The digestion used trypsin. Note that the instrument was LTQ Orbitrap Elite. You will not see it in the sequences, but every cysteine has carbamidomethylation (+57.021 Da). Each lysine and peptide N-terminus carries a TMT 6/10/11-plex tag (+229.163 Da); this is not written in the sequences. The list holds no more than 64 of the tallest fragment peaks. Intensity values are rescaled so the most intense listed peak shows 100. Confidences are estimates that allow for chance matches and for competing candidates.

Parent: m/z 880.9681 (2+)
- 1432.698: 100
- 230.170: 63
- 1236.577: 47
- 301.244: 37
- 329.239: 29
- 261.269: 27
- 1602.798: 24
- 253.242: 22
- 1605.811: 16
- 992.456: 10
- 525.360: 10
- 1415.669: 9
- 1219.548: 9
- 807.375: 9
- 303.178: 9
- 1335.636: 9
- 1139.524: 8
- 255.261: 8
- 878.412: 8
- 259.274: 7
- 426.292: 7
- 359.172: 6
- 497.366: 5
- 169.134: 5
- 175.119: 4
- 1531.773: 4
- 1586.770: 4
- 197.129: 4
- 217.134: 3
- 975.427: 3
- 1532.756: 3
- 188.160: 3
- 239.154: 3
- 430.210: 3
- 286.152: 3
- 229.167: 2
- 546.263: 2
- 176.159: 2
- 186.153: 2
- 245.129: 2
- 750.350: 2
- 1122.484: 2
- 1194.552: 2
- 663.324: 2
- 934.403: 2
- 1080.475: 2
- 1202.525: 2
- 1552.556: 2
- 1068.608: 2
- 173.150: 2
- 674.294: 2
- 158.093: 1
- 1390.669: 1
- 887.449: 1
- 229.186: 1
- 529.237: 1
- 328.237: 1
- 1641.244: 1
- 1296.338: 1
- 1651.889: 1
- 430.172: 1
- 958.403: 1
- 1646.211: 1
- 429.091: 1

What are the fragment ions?
y1 +R: 175.119
y2 +Q: 303.178
y5 +GGE: 546.263
y7 +GF: 750.350
y8 +G: 807.375
y9 +A: 878.412
y10 +N: 992.456
y11 +F: 1139.524
y12 +P: 1236.577
y13 +V: 1335.636
y14 +P: 1432.698
b1 +V: 329.239
b2 +P: 426.292
b3 +V: 525.360
b9: 1068.608
y1-NH3: 158.093
y2-NH3: 286.152
y5-NH3: 529.237
y10-NH3: 975.427
y12-NH3: 1219.548
y14-NH3: 1415.669
a1: 301.244
a3: 497.366
internal-PV-CO: 169.134
internal-PV: 197.129
internal-PF-CO: 217.134
internal-PF: 245.129
internal-PFN: 359.172
internal-PFNA: 430.210
whole tag: 230.170

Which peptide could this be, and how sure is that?
- VPVPFNAGGFGGEQR, 0.99

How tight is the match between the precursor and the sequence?
Calculated m/z 880.9677 implies an error of +0.4 ppm.

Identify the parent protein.
Uncharacterized protein (MGAL_10B009064, A0A8B6CV55), residues 6 to 20.